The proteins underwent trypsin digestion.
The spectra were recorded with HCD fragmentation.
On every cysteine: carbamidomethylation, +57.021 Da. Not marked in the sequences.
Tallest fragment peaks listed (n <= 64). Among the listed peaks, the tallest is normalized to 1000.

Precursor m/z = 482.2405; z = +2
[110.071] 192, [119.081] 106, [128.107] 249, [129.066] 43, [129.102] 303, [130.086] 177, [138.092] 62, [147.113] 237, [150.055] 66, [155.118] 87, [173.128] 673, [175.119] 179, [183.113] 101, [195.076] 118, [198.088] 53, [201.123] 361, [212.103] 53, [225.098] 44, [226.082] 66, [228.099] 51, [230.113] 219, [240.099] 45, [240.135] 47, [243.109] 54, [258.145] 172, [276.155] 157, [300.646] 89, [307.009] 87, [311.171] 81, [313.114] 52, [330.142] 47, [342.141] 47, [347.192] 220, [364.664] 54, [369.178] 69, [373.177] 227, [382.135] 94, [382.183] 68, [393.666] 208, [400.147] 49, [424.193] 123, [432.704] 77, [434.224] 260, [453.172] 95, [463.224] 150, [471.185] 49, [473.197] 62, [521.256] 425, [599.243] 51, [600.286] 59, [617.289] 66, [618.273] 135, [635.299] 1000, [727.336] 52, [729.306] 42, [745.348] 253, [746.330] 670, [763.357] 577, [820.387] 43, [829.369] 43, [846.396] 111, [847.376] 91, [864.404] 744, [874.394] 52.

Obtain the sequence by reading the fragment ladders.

The precursor ion at m/z 482.2405 carries charge 2+, so its neutral mass is 962.466 Da.

y ions, from the C-terminus, starting at water plus a proton (19.018):
y1 147.113: +128.095 = K
y2 276.155: +129.042 = E
y3 347.192: +71.037 = A
y4 434.224: +87.032 = S
y5 521.256: +87.032 = S
y6 635.299: +114.043 = N
y7 763.357: +128.058 = Q
y8 864.404: +101.047 = T
The whole peptide (MH+) lies 99.07 above the last y ion, matching V

b ions read from the N-terminal end; the starting point is a proton (1.007):
b2 201.123: +200.116 = a gap that could be L/I + S, or T + V
b? 617.289: +416.166 = residues not identified by this step
MH+ less water exceeds the last b ion by 328.17, corresponding to residues not identified by this step

Record: peptide VTQNSSAEK, matched; mass 962.467 Da, calculated.

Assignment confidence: firm
Fragment ions: 129.102 (y1-H2O), 130.086 (y1-NH3), 147.113 (y1), 173.128 (a2), 183.113 (b2-H2O), 201.123 (b2), 212.103 (int. TQ-H2O), 230.113 (int. TQ), 243.109 (int. QN), 258.145 (y2-H2O), 276.155 (y2), 311.171 (b3-H2O), 330.142 (int. QNS), 347.192 (y3), 373.177 (y7-H2O++), 382.183 (y7++), 424.193 (y8-NH3++), 432.704 (y8++), 434.224 (y4), 521.256 (y5), 617.289 (b6), 618.273 (y6-NH3), 635.299 (y6), 745.348 (y7-H2O), 746.330 (y7-NH3), 763.357 (y7), 846.396 (y8-H2O), 847.376 (y8-NH3), 864.404 (y8)